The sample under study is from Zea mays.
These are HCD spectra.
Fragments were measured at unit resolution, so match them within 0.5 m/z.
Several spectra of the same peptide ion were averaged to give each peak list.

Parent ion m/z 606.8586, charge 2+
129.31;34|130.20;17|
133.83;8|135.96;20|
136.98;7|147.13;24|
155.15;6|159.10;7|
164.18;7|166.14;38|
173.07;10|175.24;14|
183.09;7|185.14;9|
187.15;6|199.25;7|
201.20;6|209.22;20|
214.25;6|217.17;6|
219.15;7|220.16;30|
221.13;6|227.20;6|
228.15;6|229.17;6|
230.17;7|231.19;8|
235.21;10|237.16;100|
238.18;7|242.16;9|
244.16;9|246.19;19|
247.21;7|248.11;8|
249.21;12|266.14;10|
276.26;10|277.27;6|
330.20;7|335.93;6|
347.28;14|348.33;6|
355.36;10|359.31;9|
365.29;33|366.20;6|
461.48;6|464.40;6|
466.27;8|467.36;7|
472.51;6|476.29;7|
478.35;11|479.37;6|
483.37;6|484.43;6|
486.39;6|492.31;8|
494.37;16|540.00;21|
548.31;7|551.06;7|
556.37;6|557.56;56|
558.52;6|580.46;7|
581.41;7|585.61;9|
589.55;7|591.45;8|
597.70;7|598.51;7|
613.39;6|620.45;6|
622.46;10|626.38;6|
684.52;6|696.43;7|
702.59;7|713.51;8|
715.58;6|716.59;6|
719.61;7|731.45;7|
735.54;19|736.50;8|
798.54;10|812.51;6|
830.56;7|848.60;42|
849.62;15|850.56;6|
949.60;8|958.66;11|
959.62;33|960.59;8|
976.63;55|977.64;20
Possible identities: {"VHQLLQFTVK": "very high, 99%"}
Modifications: none
Intensity explained: 46%
Backbone bonds with an ion: 8 of 9
Residues whose order the peaks leave open: F7-T8
Ions assigned:
y1	147.13
y2	246.19
y4	494.37
y5	622.46
y6	735.54
y7	848.60
y8	976.63
y9++	557.56
b2	237.16
b3	365.29
b4	478.35
b5	591.45
b6	719.61
y7-H2O	830.56
y8-H2O	958.66
y8-NH3	959.62
b2-H2O	219.15
b8-H2O	949.60
a2	209.22
y3 or b3-H2O	347.28
b3 isotope	366.20
y6 isotope	736.50
y7 isotope	849.62
y8-NH3 isotope	960.59
y8 isotope	977.64